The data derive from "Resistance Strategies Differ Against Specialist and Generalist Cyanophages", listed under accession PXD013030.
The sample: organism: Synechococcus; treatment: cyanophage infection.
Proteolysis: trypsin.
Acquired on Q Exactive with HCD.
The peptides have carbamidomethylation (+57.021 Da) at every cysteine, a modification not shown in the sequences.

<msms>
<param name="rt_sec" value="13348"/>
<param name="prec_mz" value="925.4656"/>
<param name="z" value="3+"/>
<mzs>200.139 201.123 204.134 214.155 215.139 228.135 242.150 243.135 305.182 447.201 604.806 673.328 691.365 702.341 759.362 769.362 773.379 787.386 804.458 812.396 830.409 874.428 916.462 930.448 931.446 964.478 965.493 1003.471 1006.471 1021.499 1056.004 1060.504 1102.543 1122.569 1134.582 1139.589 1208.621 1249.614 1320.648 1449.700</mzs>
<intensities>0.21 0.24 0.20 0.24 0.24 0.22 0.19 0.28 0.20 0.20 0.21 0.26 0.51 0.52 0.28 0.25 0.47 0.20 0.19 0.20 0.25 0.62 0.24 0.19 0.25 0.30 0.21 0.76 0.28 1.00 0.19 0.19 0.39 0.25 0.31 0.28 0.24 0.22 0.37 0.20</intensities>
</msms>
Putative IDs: {"QVVDFAHSVGVSVEGELGCLGSLETGK": "90%"}
Mods: only the fixed ones; Formula: C119H192N32O42S; Calculated monoisotopic mass: 2773.3593 Da; Error: +5.7 ppm; Explained intensity: 47%; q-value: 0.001; Observed mass: 2773.375 Da
Explained peaks: 200.139 [a2], 201.123 [SL internal], 204.134 [y2], 215.139 [EL-CO internal], 228.135 [b2], 243.135 [EL internal], 305.182 [y3], 604.806 [b12-H2O++], 691.365 [y7], 812.396 [b16-NH3++], 964.478 [y9], 965.493 [b9-H2O], 1021.499 [y10], 1122.569 [b11-NH3], 1134.582 [y11], 1139.589 [b11], 1208.621 [b12-H2O], 1320.648 [y13], 1449.700 [y14]